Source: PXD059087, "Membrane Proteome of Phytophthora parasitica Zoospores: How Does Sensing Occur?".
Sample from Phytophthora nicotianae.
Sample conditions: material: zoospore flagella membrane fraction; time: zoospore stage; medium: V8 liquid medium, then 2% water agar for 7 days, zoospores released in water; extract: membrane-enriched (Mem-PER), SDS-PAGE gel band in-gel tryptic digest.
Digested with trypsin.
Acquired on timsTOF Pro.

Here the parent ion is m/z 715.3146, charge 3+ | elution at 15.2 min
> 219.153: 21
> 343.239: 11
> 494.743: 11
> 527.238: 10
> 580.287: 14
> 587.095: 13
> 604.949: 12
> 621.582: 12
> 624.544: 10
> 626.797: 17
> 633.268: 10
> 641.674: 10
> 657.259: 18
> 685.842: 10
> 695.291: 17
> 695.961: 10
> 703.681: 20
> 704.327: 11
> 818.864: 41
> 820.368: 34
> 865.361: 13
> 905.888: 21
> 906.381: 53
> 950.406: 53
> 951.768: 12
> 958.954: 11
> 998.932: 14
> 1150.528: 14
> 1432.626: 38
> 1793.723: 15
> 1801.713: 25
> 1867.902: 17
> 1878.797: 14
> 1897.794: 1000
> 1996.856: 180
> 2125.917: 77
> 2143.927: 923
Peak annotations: 343.239 -> y3, 1150.528 -> y10, 818.864 -> y15 2+, 905.888 -> y16 2+, 1897.794 -> y17, 633.268 -> y17 3+, 1996.856 -> y18, 998.932 -> y18 2+, 1801.713 -> b16, 1432.626 -> y13-H2O, 1793.723 -> y16-NH3, 219.153 -> a2, 2143.927 -> precursor
What it could be:
1. FVSC(pam)DADNAYKDDNGDPVK: tentative, 40%
Precursor neutral mass: 2142.922 Da